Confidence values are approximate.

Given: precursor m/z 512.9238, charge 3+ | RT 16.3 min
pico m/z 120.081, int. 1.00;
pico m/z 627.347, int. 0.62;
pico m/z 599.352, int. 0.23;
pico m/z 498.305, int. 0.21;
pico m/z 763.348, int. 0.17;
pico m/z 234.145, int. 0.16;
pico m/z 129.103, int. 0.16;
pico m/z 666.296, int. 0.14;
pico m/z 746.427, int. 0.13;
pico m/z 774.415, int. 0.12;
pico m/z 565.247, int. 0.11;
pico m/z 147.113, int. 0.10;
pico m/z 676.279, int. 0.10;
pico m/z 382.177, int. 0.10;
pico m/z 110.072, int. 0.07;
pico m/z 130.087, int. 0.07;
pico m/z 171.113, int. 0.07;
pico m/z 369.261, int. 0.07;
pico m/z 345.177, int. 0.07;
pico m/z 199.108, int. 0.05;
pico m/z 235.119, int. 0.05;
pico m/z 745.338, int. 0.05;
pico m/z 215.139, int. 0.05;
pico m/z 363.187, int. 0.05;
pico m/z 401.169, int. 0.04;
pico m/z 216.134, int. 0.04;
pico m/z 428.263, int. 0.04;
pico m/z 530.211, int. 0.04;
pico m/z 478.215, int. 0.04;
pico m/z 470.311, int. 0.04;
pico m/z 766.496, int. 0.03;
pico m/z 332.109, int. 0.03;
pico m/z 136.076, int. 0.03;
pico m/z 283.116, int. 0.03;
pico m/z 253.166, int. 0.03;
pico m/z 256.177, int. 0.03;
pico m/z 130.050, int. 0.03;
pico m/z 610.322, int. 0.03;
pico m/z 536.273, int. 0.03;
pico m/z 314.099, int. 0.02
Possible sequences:
* RVLEEFPTSDESK [confident]
Molecular formula: C66H105N17O25 | Calculated monoisotopic mass: 1535.7468 Da | Precursor mass error: +1.8 ppm | Intensity explained: 86% | Cleavages seen: 11 of 12 | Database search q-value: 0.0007 | From protein: Putative Tol-Pal system protein YbgF (NITMOv2_3693, A0A0K2GGJ8) | Taxon: Nitrospira moscoviensis | Precursor neutral mass: 1535.750 Da
Assignments:
pico m/z 120.081, int. 1.00 [immonium F];
pico m/z 627.347, int. 0.62 [b5];
pico m/z 599.352, int. 0.23 [a5];
pico m/z 498.305, int. 0.21 [b4];
pico m/z 763.348, int. 0.17 [y7];
pico m/z 234.145, int. 0.16 [y2];
pico m/z 129.103, int. 0.16 [y1-H2O];
pico m/z 666.296, int. 0.14 [y6];
pico m/z 746.427, int. 0.13 [?];
pico m/z 774.415, int. 0.12 [b6];
pico m/z 565.247, int. 0.11 [y5];
pico m/z 147.113, int. 0.10 [y1];
pico m/z 676.279, int. 0.10 [?];
pico m/z 382.177, int. 0.10 [y7++];
pico m/z 110.072, int. 0.07 [?];
pico m/z 130.087, int. 0.07 [y1-NH3];
pico m/z 171.113, int. 0.07 [int PT-CO];
pico m/z 369.261, int. 0.07 [b3];
pico m/z 345.177, int. 0.07 [y3-H2O];
pico m/z 199.108, int. 0.05 [int PT];
pico m/z 235.119, int. 0.05 [?];
pico m/z 745.338, int. 0.05 [y7-H2O];
pico m/z 215.139, int. 0.05 [?];
pico m/z 363.187, int. 0.05 [y3];
pico m/z 401.169, int. 0.04 [int PTSD];
pico m/z 216.134, int. 0.04 [y2-H2O];
pico m/z 428.263, int. 0.04 [?];
pico m/z 530.211, int. 0.04 [int PTSDE];
pico m/z 478.215, int. 0.04 [y4];
pico m/z 470.311, int. 0.04 [a4];
pico m/z 766.496, int. 0.03 [?];
pico m/z 332.109, int. 0.03 [int SDE];
pico m/z 136.076, int. 0.03 [?];
pico m/z 283.116, int. 0.03 [?];
pico m/z 253.166, int. 0.03 [?];
pico m/z 256.177, int. 0.03 [b2];
pico m/z 130.050, int. 0.03 [?];
pico m/z 610.322, int. 0.03 [b5-NH3];
pico m/z 536.273, int. 0.03 [?];
pico m/z 314.099, int. 0.02 [int SDE-H2O]

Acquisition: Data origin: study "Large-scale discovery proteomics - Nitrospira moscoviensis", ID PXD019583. This one is from Nitrospira moscoviensis. The sample: strain: M-1; genome: NZ_CP011801.1; material: cells; medium: NOB mineral salts medium with nitrite; setting: membrane bioreactor, steady state; extract: membrane protein fraction (DDM solubilised). Cleavage enzyme: trypsin. Tandem mass spectra were obtained on Q Exactive.